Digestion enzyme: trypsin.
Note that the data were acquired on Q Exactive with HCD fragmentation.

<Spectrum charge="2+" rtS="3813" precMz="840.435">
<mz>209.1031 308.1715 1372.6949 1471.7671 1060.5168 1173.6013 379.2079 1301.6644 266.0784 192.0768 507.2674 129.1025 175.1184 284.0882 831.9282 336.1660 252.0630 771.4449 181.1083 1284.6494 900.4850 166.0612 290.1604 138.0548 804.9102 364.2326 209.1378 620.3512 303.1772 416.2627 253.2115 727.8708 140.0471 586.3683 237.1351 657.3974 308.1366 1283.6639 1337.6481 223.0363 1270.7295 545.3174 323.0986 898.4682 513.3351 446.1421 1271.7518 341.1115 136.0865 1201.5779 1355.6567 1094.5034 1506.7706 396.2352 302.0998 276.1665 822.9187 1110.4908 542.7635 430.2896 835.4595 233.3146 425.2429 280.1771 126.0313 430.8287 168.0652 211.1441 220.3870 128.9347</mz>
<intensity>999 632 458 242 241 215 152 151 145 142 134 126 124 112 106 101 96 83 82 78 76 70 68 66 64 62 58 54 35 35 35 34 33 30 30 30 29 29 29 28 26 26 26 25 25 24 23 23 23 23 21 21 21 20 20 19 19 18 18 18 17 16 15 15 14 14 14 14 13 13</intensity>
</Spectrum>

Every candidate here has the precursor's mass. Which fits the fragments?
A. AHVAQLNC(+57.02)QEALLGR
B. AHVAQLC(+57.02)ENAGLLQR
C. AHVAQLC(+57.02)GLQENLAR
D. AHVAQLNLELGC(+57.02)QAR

(B)

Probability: 0.99
What each peak is: 209.1031 b2 | 308.1715 b3 | 1372.6949 y12 | 1471.7671 y13 | 1060.5168 y9 | 1173.6013 y10 | 379.2079 b4 | 1301.6644 y11 | 507.2674 b5 | 175.1184 y1 | 831.9282 parent-17^2 | 771.4449 y7 | 181.1083 a2 | 1284.6494 y11-17 | 900.4850 y8 | 290.1604 b3-18 | 804.9102 y14^2 | 209.1378 internal HV-28 | 620.3512 b6 | 303.1772 y2 | 416.2627 y3 | 727.8708 y13-17^2 | 586.3683 y5 | 237.1351 internal HV | 657.3974 y6 | 1283.6639 y11-18 | 1355.6567 y12-17 | 1094.5034 b10 | 280.1771 a3